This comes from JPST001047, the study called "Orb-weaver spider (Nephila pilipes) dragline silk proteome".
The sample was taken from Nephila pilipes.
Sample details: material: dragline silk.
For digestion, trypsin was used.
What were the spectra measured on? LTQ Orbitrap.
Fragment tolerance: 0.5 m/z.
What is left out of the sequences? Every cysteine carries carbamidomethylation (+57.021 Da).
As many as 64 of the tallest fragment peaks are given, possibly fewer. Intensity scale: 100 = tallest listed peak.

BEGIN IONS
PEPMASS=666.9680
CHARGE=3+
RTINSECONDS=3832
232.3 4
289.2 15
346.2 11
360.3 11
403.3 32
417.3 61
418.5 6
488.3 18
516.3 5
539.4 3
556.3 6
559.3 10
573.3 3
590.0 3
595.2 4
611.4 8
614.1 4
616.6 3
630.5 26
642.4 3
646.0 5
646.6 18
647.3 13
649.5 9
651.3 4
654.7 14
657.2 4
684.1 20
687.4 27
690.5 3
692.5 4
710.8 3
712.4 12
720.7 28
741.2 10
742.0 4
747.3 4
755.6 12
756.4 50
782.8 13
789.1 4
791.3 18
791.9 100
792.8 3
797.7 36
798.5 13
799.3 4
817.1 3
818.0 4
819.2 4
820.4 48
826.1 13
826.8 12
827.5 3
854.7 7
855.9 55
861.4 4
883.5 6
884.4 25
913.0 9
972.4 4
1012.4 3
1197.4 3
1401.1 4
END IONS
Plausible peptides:
1. GYGP[Oxidation]GYSGEGASGAAAAAAGAGGR 0.70
Observed mass: 1997.882 Da
Explained peaks:
mz,ion
791.9,b19 2+
417.3,y5
855.9,b21 2+
756.4,b18 2+
820.4,b20 2+
720.7,b17 2+
630.5,y8
884.4,b9
488.3,y6
289.2,y3
755.6,y10-NH3 or b8
360.3,y4
559.3,y7
913.0,b23 2+
611.4,b6
883.5,y12-NH3
418.5,y5 isotope
232.3,y2
642.4,y17-H2O 2+
1012.4,b11